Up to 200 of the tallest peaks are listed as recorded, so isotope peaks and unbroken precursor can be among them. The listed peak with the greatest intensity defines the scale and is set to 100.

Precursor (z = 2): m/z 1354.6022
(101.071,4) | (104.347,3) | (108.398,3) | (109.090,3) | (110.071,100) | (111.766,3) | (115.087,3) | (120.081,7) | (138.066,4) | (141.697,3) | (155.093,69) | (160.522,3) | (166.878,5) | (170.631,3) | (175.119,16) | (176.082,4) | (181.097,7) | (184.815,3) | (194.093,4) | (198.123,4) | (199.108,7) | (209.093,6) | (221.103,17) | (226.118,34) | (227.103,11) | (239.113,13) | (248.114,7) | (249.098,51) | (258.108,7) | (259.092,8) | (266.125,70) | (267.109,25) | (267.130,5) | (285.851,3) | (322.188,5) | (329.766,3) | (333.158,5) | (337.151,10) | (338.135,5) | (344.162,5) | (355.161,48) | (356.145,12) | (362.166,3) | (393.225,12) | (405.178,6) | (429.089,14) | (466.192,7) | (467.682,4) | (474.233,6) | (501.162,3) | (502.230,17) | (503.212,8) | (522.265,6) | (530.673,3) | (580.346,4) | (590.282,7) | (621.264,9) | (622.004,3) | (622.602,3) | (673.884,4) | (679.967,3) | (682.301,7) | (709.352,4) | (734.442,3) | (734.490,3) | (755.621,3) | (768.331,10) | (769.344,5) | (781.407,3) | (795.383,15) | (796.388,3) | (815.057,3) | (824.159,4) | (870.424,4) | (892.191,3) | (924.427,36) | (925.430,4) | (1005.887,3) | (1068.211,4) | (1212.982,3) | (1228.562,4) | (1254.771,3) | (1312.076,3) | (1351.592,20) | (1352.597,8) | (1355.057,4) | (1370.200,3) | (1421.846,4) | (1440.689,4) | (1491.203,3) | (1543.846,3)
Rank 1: HQPQ(+0.98)EFPTYVEPTNDEIC(+57.02)EAFR
P(correct): 90%
Also possible: HQ(+0.98)PQEFPTYVEPTNDEIC(+57.02)EAFR 10%
Modifications: deamidation on Q4 and carbamidomethylation on C18
Elemental formula: C119H170N30O41S
From protein: Vitamin D-binding protein (GC, P02774)
Position in protein: 128-149
Protein's organism: Homo sapiens
Precursor neutral mass: 2707.190 Da
Interpreted peaks (best match): 101.071: immonium Q, 110.071: immonium H, 120.081: immonium F, 175.119: y1, 181.097: int(PT-H2O), 198.123: int(QP-CO), 199.108: int(PT), 226.118: int(QP), 227.103: int(PQ(+0.98)), 248.114: b2-H2O, 249.098: b2-NH3, 259.092: int(Q(+0.98)E), 266.125: b2, 267.130: b2 13C, 322.188: y2, 338.135: int(PQ(+0.98)E-H2O), 355.161: int(QPQ(+0.98)), 356.145: int(PQ(+0.98)E), 393.225: y3, 503.212: int(PQ(+0.98)EF), 522.265: y4, 590.282: int(PTYVE), 621.264: b5, 682.301: y5, 768.331: b6, 769.344: b13-H2O²⁺, 795.383: y6, 796.388: y6 13C, 924.427: y7, 925.430: y7 13C, 1228.562: b10, 1351.592: y11, 1352.597: y11 13C

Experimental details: The sample is from Homo sapiens. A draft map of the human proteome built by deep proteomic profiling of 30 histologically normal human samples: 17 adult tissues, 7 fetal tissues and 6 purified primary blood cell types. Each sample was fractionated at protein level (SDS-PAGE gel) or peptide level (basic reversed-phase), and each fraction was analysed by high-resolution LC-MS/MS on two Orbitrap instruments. Sample details: clinical group: histologically normal; time: adult; material: monocytes; extract: SDS-PAGE gel protein fractionation; method: gel fractionation, LTQ Orbitrap Velos; fraction: 16. Digestion: trypsin. Precursor fragmentation: HCD.